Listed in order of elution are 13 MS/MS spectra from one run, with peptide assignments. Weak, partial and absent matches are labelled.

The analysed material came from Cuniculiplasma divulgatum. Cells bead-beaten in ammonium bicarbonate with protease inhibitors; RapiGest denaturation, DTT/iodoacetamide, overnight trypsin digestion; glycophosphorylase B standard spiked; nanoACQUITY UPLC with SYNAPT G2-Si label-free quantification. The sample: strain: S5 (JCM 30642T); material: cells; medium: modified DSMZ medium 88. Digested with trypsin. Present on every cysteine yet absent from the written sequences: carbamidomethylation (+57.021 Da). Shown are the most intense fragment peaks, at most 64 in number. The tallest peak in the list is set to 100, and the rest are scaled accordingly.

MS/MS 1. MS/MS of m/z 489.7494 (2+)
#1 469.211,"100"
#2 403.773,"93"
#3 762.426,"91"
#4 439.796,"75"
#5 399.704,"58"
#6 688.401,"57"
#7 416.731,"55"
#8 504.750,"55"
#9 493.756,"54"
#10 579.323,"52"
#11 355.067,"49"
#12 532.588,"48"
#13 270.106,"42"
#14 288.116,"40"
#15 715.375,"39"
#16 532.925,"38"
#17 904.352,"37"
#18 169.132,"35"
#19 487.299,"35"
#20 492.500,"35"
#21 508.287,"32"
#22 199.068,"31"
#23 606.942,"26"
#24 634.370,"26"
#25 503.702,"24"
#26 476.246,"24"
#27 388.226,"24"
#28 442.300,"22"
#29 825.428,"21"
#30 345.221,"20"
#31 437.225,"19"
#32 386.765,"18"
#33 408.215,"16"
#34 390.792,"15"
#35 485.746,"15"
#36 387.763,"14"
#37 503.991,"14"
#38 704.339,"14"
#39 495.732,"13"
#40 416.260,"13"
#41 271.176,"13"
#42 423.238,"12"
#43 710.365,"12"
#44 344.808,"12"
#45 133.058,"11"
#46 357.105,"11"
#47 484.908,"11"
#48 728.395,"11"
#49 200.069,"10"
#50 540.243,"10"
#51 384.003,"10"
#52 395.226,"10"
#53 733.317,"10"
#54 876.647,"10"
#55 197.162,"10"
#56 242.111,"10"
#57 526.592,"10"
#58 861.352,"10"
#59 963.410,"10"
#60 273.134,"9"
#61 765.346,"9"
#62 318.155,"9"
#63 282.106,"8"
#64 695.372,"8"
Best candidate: DTAGFVVNR - strong, 90%
Formula: C42H67N13O14 | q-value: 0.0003 | Taxon: Cuniculiplasma divulgatum | Residues whose order the peaks leave open: D1-T2, V7-R9
Fragment ions: [(762.43, "y7"), (270.11, "b3-H2O"), (288.12, "b3"), (487.30, "y4"), (199.07, "b2-H2O"), (634.37, "y5"), (388.23, "y3"), (423.24, "y8-H2O++")]

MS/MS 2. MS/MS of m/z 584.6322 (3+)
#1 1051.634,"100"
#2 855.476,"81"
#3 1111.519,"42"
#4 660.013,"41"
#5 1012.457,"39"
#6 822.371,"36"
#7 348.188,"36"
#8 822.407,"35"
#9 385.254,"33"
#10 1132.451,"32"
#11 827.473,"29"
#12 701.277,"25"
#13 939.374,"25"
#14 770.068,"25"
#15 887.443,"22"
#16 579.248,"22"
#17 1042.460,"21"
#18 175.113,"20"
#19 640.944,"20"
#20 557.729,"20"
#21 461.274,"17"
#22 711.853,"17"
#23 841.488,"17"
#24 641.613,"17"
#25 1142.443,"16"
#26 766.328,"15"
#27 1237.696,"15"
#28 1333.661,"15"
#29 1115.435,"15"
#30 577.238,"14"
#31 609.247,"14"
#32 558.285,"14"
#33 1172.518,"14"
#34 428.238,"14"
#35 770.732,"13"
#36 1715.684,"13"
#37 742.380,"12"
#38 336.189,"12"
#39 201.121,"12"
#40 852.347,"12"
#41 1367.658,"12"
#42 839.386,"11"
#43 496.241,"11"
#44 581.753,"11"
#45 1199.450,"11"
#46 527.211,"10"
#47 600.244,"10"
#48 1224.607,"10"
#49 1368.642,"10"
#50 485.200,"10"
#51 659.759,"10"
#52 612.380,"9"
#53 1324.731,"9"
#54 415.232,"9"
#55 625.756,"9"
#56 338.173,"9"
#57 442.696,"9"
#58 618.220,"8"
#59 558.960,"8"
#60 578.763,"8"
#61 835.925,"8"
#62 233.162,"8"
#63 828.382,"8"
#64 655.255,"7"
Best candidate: TDPNSGEPLTQNIPLR - strong, 90%
Formula: C74H122N22O27 | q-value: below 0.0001 | Taxon: Cuniculiplasma divulgatum | Residues whose order the peaks leave open: T1-N4, G6-E7, P8-L9, N12-I13, P14-R16
Fragment ions: [(1051.63, "y9"), (1012.46, "b10"), (385.25, "y3"), (701.28, "b7"), (841.49, "y7"), (1237.70, "y11"), (1367.66, "b13"), (485.20, "internal PNSGE"), (612.38, "y5"), (1324.73, "y12")]

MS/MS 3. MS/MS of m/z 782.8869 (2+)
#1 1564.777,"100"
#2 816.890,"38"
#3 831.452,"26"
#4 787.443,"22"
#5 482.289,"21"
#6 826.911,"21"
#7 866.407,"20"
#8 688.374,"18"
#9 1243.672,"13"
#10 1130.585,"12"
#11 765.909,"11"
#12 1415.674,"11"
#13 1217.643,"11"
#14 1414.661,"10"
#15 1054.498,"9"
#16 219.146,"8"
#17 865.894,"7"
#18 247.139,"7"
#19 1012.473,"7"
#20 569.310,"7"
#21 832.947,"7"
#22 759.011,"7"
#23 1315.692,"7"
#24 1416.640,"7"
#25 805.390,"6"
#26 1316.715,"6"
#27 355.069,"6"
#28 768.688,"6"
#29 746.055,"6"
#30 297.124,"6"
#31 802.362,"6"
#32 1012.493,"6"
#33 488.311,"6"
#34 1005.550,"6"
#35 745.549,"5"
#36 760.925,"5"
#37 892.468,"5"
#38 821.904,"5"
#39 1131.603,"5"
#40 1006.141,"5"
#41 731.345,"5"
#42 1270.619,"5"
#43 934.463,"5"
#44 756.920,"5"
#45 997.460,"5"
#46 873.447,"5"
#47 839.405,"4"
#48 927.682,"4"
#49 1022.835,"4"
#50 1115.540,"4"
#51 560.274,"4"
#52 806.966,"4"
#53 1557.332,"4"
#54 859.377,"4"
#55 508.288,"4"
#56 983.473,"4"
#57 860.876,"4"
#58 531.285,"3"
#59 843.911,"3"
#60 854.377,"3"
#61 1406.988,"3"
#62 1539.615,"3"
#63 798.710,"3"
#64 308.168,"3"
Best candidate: IEEGMITSESDILK - weak, 60%
Fragment ions: [(1564.78, "precursor"), (488.31, "y4"), (1005.55, "y9"), (892.47, "y8"), (560.27, "y10-NH3++")]

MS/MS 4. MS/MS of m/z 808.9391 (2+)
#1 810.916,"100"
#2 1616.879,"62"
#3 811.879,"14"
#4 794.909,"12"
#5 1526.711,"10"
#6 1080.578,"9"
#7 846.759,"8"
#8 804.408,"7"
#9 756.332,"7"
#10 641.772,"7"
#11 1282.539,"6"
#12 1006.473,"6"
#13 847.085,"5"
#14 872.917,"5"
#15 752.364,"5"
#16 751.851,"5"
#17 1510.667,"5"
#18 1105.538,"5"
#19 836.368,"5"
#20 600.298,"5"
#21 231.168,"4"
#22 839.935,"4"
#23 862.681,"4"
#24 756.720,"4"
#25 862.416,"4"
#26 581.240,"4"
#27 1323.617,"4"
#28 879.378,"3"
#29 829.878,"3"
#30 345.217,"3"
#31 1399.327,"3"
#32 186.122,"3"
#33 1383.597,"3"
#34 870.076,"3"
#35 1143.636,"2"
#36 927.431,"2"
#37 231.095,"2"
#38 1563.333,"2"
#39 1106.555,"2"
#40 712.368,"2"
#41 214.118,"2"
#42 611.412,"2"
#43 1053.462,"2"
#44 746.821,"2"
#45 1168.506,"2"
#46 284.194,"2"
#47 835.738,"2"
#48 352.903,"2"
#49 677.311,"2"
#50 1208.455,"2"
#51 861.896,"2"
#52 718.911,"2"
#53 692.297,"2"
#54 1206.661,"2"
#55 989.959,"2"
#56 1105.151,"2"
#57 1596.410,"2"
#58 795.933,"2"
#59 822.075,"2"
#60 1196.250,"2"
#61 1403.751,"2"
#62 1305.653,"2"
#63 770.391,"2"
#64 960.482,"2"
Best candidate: VIVSIVGIGDSEEATK - strong, 90%
Formula: C70H121N17O26 | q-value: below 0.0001 | Residues whose order the peaks leave open: V1-V3, S4-I5, G7-I8, G9-K16
Fragment ions: [(1616.88, "precursor"), (1006.47, "y10"), (1105.54, "y11"), (836.37, "y8"), (611.41, "b6"), (1305.65, "y13")]

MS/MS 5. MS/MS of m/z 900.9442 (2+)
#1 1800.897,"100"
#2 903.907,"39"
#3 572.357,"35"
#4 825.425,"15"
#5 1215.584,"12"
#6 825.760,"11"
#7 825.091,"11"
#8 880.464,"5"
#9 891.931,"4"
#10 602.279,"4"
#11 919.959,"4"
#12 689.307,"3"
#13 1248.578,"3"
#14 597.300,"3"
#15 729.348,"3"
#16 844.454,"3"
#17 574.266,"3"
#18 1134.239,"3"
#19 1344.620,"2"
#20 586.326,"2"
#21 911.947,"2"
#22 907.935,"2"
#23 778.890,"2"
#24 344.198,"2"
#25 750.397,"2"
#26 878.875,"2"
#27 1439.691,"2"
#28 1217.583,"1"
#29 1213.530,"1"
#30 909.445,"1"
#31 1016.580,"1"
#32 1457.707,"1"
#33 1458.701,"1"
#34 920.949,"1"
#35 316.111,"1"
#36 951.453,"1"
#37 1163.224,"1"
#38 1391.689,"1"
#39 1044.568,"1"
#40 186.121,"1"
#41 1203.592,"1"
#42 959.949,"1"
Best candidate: MIVLEPDENEILEEK - strong, 90%
Formula: C78H129N17O29S | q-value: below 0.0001 | Residues whose order the peaks leave open: M1-I2, P6-K15
Fragment ions: [(1800.90, "precursor"), (1215.58, "y10"), (891.93, "precursor-H2O++"), (729.35, "y12++"), (1344.62, "y11"), (586.33, "b5"), (778.89, "y13++"), (344.20, "b3"), (1439.69, "y12-H2O"), (909.45, "b8-H2O"), (1457.71, "y12"), (1458.70, "y12 isotope")]

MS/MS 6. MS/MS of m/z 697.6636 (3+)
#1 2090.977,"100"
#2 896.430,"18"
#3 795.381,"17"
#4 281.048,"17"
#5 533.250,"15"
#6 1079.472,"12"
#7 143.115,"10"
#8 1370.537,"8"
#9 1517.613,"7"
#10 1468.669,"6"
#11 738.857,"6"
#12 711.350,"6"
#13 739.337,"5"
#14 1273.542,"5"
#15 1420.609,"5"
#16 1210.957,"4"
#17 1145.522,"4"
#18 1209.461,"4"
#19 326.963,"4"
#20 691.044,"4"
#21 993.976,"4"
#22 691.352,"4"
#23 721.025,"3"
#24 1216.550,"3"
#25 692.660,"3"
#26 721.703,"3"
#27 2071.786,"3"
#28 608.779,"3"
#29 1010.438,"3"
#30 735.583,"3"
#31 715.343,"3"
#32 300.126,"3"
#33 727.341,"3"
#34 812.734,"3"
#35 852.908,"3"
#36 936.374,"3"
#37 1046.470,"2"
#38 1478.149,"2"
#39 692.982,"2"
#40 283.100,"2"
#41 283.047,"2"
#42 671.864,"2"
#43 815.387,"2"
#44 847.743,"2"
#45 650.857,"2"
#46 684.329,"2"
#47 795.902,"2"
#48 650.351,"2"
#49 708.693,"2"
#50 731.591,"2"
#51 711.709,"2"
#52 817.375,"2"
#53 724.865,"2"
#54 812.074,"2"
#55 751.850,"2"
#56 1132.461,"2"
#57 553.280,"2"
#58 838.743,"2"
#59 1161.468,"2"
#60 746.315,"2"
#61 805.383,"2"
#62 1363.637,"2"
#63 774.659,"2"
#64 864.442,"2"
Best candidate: NGQSDLLFAMNTGHGEFPR - strong, 90%
Formula: C90H135N27O29S | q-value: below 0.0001 | Taxon: Cuniculiplasma divulgatum | Residues whose order the peaks leave open: N1-Q3, D5-L6, M10-R19
Fragment ions: [(2090.98, "precursor"), (896.43, "y16++"), (1468.67, "b14-H2O"), (738.86, "y13++"), (1145.52, "y10"), (1216.55, "y11"), (608.78, "y11++"), (300.13, "b3"), (852.91, "y15++"), (283.10, "b3-NH3"), (1363.64, "y12")]

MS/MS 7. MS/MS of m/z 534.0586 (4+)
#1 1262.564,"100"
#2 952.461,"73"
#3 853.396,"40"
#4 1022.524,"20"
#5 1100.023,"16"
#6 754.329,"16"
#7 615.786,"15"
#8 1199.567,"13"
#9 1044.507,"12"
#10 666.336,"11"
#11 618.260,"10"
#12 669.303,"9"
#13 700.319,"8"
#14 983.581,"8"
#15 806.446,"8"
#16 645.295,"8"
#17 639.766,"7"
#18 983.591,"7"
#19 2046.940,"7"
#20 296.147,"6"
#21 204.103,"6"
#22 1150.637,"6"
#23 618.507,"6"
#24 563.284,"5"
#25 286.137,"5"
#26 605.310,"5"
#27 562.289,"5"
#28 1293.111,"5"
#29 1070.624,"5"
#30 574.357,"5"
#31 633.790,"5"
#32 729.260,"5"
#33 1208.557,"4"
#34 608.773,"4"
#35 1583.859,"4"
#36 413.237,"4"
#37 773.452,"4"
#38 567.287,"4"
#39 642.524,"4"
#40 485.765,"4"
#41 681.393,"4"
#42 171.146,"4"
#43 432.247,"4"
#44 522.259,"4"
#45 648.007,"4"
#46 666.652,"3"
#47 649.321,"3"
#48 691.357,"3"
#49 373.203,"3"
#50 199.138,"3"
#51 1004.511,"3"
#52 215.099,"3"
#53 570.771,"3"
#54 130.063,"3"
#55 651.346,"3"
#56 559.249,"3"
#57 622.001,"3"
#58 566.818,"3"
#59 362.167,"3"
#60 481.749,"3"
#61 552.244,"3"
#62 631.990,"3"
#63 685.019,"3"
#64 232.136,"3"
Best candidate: KHNISIIAWSPLAQGVLTGK - weak, 60%
Fragment ions: [(983.59, "y10"), (1150.64, "b10"), (1070.62, "y11"), (574.36, "y6"), (773.45, "y8"), (566.82, "b10-H2O++")]

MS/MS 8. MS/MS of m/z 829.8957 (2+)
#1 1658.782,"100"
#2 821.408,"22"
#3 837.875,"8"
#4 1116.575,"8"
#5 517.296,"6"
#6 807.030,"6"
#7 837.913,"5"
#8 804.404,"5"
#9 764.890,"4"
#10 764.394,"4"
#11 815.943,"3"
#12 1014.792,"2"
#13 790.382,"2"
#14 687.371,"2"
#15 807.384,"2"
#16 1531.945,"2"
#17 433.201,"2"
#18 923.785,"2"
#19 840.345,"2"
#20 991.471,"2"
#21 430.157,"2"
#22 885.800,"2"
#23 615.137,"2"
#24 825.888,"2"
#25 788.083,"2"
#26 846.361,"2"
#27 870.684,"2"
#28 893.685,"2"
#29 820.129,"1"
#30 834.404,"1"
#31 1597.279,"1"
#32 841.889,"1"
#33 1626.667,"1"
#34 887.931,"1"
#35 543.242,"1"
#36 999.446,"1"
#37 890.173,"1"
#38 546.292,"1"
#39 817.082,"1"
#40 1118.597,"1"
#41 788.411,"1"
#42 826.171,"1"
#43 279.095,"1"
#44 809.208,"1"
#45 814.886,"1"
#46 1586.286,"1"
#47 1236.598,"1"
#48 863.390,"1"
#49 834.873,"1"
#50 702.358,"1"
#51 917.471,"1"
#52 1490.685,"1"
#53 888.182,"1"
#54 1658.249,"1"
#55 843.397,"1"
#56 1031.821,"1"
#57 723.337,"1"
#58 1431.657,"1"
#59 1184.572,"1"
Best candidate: EDANIGWLDVIGDNK - strong, 90%
Formula: C72H111N19O26 | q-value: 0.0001 | Taxon: Cuniculiplasma divulgatum | Residues whose order the peaks leave open: E1-N4, G6-V10, G12-K15
Fragment ions: [(1116.58, "y10"), (433.20, "y4"), (430.16, "b4"), (543.24, "b5"), (546.29, "y5")]

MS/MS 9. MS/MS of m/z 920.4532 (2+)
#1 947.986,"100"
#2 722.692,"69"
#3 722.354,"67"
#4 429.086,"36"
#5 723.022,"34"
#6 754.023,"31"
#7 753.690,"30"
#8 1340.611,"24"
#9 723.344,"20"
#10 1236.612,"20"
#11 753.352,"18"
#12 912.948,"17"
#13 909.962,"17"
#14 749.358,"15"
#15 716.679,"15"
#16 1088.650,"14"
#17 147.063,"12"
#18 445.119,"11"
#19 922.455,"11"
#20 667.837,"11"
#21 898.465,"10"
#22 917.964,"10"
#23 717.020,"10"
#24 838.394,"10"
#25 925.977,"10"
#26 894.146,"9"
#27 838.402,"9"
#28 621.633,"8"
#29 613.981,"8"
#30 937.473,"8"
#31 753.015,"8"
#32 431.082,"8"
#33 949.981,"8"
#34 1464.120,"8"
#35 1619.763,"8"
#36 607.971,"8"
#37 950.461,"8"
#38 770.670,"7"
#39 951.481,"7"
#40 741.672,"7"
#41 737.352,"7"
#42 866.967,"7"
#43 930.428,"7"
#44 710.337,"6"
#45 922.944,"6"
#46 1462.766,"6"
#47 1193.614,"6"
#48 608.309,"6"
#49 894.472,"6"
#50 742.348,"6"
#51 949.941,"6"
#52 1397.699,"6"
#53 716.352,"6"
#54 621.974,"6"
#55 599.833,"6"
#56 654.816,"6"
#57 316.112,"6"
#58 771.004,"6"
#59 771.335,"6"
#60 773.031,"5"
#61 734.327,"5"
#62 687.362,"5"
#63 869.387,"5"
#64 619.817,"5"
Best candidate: EIAEGFELLTQGEFEK - strong, 90%
Formula: C83H126N18O29 | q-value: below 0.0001 | Residues whose order the peaks leave open: E1-E4, G5-F6, E7-L8, Q11-K16
Fragment ions: [(838.39, "y7"), (951.48, "y8"), (737.35, "y6"), (1193.61, "y10"), (1397.70, "y12")]

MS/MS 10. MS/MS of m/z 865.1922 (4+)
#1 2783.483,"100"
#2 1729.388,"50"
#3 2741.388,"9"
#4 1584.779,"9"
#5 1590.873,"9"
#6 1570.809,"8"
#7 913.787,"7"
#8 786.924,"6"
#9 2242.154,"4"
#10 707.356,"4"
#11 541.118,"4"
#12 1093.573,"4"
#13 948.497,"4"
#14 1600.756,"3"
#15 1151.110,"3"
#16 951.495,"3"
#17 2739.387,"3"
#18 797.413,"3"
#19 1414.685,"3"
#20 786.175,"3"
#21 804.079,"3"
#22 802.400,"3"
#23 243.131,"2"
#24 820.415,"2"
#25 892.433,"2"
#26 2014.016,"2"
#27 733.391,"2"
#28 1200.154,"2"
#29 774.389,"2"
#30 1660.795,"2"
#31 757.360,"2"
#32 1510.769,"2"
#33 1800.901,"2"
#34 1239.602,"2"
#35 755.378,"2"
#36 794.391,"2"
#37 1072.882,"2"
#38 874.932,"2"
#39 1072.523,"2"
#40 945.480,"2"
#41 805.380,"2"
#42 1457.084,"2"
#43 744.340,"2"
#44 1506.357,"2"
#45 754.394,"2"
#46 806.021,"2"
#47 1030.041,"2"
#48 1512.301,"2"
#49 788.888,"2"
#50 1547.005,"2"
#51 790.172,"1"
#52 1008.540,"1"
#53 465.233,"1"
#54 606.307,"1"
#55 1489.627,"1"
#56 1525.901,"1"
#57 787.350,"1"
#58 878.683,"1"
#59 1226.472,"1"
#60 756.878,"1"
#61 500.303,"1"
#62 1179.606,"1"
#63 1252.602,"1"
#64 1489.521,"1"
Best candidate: LEISYLPGVEDPEATTLHHNLGILGYYSIDK - weak, 60%
Fragment ions: [(1729.39, "precursor++"), (913.79, "y25+++"), (2242.15, "y20"), (951.50, "y26+++"), (2739.39, "y25"), (243.13, "b2"), (1008.54, "y18++"), (606.31, "b5")]

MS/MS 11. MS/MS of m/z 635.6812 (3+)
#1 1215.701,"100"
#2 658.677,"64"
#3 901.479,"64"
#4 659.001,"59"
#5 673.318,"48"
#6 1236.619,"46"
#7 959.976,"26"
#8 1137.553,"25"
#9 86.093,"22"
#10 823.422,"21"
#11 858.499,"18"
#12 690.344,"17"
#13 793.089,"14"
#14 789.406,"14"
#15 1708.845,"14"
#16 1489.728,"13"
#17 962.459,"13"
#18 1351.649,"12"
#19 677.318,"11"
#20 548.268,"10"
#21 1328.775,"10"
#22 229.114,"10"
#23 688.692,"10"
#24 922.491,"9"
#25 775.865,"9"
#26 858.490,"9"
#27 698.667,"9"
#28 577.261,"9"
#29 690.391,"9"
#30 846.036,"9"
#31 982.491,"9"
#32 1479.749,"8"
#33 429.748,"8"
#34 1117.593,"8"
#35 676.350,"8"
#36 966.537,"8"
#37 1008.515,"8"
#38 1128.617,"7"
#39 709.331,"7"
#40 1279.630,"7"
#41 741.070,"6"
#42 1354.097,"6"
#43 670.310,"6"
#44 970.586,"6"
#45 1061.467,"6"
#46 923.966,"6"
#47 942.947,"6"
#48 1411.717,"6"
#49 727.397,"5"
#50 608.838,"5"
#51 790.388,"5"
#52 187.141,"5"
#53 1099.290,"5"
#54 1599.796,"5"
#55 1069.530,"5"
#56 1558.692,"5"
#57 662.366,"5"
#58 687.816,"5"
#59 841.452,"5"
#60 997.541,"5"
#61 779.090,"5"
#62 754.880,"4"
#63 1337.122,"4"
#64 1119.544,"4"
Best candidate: FGSADVIPFIPVSEVSLK - weak, 60%
Fragment ions: [(1215.70, "y11"), (690.34, "b7"), (1328.78, "y12"), (858.49, "y8"), (577.26, "b6"), (429.75, "y8++"), (662.37, "y6")]

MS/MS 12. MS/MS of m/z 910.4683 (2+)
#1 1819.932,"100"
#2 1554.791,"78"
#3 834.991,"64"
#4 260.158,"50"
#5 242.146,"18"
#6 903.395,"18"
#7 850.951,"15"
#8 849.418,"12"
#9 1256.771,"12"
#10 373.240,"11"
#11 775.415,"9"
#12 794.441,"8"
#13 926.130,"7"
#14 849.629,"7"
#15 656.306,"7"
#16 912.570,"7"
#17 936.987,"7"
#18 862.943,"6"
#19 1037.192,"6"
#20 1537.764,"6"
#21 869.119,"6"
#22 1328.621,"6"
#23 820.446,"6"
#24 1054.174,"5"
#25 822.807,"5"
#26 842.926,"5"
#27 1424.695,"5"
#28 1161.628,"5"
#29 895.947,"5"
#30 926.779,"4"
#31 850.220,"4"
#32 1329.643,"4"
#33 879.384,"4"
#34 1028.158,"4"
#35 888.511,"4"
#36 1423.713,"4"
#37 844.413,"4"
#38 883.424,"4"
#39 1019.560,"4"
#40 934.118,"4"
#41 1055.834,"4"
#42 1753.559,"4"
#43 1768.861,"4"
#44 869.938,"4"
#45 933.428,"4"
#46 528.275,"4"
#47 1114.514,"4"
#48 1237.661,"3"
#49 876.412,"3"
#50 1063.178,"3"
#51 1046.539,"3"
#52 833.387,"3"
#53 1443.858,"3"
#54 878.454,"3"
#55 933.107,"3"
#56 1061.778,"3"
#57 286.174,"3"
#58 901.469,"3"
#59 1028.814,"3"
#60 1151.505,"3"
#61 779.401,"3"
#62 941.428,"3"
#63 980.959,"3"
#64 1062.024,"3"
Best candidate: NVSNLMSSVLPFLGEGR - strong, 90%
Formula: C79H130N22O25S | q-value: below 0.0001 | Residues whose order the peaks leave open: N1-L5, P11-R17
Fragment ions: [(775.42, "y7"), (1161.63, "y11"), (888.51, "y8"), (528.28, "b5"), (833.39, "b8"), (901.47, "precursor-H2O++")]

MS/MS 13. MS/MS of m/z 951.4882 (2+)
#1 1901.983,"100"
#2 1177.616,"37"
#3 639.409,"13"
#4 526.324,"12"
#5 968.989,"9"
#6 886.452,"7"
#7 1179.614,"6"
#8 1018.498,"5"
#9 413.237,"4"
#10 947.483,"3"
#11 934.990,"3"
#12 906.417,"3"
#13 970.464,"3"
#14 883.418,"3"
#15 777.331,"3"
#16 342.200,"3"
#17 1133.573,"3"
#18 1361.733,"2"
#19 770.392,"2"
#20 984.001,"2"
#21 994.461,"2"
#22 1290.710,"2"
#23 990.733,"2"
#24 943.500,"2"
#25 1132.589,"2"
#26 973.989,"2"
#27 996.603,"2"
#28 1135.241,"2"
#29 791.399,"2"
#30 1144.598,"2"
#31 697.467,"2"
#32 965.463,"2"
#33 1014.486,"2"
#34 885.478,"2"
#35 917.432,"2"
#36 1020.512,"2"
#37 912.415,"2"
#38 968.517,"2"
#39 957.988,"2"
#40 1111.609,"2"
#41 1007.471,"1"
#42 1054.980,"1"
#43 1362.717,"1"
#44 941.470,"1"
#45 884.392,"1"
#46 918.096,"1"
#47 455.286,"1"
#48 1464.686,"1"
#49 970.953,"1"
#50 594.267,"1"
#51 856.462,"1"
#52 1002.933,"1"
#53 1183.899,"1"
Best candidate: EGEEVLLLIDGPFDDLK - weak, 60%
Fragment ions: [(1901.98, "precursor"), (906.42, "y8"), (770.39, "b7"), (1132.59, "y10"), (791.40, "y7"), (1111.61, "b10")]